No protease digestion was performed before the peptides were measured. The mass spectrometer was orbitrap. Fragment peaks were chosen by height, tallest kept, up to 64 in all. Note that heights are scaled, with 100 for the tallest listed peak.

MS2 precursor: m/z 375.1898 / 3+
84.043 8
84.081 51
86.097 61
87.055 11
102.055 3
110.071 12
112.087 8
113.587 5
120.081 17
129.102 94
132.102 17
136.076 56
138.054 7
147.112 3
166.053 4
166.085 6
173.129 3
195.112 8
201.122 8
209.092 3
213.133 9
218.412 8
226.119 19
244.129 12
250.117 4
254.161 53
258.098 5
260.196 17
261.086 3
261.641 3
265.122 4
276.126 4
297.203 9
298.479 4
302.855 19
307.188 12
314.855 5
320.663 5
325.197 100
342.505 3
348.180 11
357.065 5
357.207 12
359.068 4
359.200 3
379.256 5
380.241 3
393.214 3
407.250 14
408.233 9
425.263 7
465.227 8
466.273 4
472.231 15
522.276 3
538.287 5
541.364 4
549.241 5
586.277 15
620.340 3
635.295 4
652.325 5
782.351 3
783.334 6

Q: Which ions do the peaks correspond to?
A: 84.081 is imm K-NH3, 86.097 is imm L/I, 87.055 is imm N, 112.087 is imm R-NH3, 132.102 is y1, 136.076 is imm Y, 244.129 is internal-DK, 254.161 is b2, 260.196 is y2, 297.203 is a3, 307.188 is b3-H2O, 325.197 is b3, 357.207 is y3-H2O, 408.233 is b4-CH4SO, 472.231 is b4, 522.276 is b5-CH4SO, 538.287 is y4, 586.277 is b5, 635.295 is y5-NH3, 652.325 is y5

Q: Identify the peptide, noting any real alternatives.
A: RPAM[+15.9949]NYDKL, 0.99